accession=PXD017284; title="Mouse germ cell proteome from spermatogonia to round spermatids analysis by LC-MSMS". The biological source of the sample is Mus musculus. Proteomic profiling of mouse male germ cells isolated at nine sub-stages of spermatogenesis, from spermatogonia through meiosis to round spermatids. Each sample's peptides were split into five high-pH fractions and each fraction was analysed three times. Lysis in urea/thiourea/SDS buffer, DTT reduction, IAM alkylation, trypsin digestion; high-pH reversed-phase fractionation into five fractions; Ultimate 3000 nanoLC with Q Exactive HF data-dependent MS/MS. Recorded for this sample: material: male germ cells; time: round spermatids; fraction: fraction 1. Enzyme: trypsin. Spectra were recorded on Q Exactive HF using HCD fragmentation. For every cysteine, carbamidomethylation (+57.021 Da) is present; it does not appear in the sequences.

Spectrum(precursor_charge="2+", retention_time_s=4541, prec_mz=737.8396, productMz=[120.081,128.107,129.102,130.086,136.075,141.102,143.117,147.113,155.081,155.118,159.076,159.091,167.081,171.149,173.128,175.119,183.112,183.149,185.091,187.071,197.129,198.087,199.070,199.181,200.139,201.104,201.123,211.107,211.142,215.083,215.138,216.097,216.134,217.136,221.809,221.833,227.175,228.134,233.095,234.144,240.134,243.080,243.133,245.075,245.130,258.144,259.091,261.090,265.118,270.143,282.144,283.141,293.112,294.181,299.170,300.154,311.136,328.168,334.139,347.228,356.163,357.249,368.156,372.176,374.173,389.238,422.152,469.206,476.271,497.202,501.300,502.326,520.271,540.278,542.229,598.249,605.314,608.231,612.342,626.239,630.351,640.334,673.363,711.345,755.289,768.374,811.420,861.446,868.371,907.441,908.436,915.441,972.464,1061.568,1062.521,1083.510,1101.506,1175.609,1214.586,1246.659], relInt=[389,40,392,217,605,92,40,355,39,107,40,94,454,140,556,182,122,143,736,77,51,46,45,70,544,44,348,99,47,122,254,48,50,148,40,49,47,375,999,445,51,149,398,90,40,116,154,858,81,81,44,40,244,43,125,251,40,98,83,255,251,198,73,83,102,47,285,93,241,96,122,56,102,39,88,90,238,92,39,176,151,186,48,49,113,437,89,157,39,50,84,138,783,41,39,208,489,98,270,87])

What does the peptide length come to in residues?
12 residues in total.

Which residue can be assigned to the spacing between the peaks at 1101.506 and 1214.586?
Subtraction gives 113.080, which matches the residue mass of leucine or isoleucine (L/I) (113.084).

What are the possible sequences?
EMLEGFYEEISK
Assignment confidence: 0.99

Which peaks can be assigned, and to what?
a(2) 233.095 | b(2) 261.090 | y(8) 972.464 | immonium Y 136.075 | int. IS-CO 173.128 | y(9) 1101.506 | y(2) 234.144 | y(6) 768.374 | int. LE 243.133 | y(1)-H2O 129.102 | immonium F 120.081 | y(1) 147.113 | int. IS 201.123 | int. YEE 422.152 | y(10) 1214.586 | y(3) 347.228 | int. LE-CO 215.138 | int. LEG 300.154 | b(3)-H2O 356.163 | int. YE 293.112 | y(4) 476.271 | y(5) 605.314 | y(1)-NH3 130.086 | int. EE 259.091 | b(2)-H2O 243.080 | int. ML-CO 217.136 | y(7) 915.441 | int. IS-H2O 183.112 | b(3) 374.173 | int. EGFY 497.202 | b(5)-H2O 542.229 | int. EGF 334.139 | int. EEI 372.176 | int. YE-CO 265.118 | int. EG 187.071 | int. GFY 368.156 | y(2)-H2O 216.134 | int. LEG-H2O 282.144 | int. FY 311.136 | int. FY-CO 283.141 | int. EG-CO 159.076 | int. ML 245.130
Likely also present: NLANTVTEEILEK (2+), giving b(2) 228.134 | b(3) 299.170 | y(3) 389.238 | y(4) 502.326 | y(9) 1061.568 | y(10) 1175.609